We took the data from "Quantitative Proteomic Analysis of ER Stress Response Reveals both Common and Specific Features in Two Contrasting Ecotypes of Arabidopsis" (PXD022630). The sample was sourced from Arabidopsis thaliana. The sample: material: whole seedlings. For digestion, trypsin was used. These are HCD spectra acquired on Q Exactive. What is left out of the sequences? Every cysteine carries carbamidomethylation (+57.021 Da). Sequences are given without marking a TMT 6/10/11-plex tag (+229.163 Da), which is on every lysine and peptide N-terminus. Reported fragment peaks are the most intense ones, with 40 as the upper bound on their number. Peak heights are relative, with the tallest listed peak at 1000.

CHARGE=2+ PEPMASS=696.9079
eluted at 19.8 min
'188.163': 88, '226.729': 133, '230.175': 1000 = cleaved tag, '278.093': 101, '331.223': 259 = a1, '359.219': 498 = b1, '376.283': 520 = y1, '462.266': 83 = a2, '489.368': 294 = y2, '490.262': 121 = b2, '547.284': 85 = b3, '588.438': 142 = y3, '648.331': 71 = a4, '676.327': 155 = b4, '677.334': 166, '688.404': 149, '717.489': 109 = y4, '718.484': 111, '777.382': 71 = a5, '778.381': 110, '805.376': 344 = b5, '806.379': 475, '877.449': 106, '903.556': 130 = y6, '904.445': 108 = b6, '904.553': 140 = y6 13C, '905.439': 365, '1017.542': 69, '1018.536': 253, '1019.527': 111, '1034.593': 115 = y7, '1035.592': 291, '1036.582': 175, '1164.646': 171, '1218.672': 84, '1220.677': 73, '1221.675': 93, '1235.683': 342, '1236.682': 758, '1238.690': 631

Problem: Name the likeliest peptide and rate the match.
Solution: EMGEEVLK (99%)

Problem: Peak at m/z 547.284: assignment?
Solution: The peak at m/z 547.284 belongs to b3, i.e. the first 3 residues (EMG), charge 1+.

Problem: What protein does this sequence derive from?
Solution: 3-isopropylmalate dehydrogenase 1, chloroplastic (IMDH1, Q9FMT1), residues 392 to 399; number of other genes with the same peptide: 9.

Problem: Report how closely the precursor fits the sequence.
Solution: +19.8 ppm, based on a calculated m/z of 696.8941.